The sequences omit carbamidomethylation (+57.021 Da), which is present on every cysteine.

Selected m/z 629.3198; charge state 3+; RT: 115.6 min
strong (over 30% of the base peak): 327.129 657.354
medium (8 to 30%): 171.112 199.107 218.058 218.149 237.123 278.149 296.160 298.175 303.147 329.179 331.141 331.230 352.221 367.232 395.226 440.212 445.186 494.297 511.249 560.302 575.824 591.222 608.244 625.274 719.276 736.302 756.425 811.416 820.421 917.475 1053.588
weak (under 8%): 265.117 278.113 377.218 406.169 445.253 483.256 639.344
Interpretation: CGINYQPPTVVPGGDLAK
Confidence: secure
Chemical formula: C83H132N22O26S; Mass error: -1.5 ppm; Matched intensity: 80%; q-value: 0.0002; Neutral mass: 1884.938 Da; Order not fixed by the main ion series: C1-G2, P8-V10, G13-D15, A17-K18
Peak assignments: 218.149 y2 | 331.230 y3 | 560.302 y6 | 657.354 y7 | 329.179 y7^2 | 756.425 y8 | 1053.588 y11 | 575.824 y12^2 | 218.058 b2 | 331.141 b3 | 445.186 b4 | 608.244 b5 | 736.302 b6 | 639.344 y7-H2O | 591.222 b5-NH3 | 719.276 b6-NH3 | 303.147 a3 | 171.112 int. GI | 199.107 int. PT | 278.113 int. NY | 278.149 int. PPT-H2O | 296.160 int. PPT | 298.175 int. PTV | 327.129 int. PGGD | 395.226 int. PPTV | 406.169 int. NYQ | 440.212 int. PGGDL | 494.297 int. PPTVV | 511.249 int. PGGDLA

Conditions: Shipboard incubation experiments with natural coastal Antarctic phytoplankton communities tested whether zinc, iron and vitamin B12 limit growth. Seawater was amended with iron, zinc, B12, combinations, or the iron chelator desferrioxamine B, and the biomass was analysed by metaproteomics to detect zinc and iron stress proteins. The sample: organism: marine phytoplankton community (marine metagenome); material: seawater particulate biomass on GFF filter; setting: coastal Antarctic surface ocean, shipboard incubation. For digestion, trypsin was used. Acquisition instrument: Orbitrap Fusion.